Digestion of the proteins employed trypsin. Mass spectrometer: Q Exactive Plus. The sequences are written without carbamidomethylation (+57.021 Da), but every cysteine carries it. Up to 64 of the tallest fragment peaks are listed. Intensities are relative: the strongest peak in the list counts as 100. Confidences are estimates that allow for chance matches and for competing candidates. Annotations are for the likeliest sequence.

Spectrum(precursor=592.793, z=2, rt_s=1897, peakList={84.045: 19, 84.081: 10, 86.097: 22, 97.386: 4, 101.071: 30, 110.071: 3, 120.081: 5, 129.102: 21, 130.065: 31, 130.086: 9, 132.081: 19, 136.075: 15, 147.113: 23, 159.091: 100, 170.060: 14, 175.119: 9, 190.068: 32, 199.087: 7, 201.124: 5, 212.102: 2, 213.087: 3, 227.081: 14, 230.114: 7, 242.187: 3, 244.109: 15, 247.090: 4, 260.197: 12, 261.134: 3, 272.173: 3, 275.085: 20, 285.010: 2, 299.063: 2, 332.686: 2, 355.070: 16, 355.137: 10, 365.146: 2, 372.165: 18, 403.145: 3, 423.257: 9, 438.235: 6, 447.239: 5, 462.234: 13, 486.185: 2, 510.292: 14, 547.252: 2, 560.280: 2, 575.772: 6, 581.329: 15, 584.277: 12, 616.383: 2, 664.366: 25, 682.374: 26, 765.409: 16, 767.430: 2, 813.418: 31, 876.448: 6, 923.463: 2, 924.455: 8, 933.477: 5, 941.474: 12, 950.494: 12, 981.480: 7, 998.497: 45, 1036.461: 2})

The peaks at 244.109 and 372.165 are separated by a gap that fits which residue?
Gap: 128.056 | Match: glutamine (Q) | Residue mass: 128.059

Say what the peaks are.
{"147.11": "y1", "260.20": "y2", "423.26": "y3", "510.29": "y4", "581.33": "y5", "682.37": "y6", "813.42": "y7", "941.47": "y8", "998.50": "y9", "244.11": "b2", "372.17": "b3", "129.10": "y1-H2O", "130.09": "y1-NH3", "242.19": "y2-H2O", "664.37": "y6-H2O", "332.69": "y6-H2O^2+", "923.46": "y8-H2O", "924.46": "y8-NH3", "462.23": "y8-H2O^2+", "981.48": "y9-NH3", "355.14": "b3-NH3", "486.19": "b4-NH3", "584.28": "p-NH3^2+", "84.05": "imm. Q-NH3", "84.08": "imm. K-NH3", "86.10": "imm. L/I", "101.07": "imm. Q", "136.08": "imm. Y", "159.09": "imm. W"}

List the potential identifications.
1. WGQMTASYLK | very strong, 99%

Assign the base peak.
m/z 159.091 = imm. W; the immonium ion of tryptophan.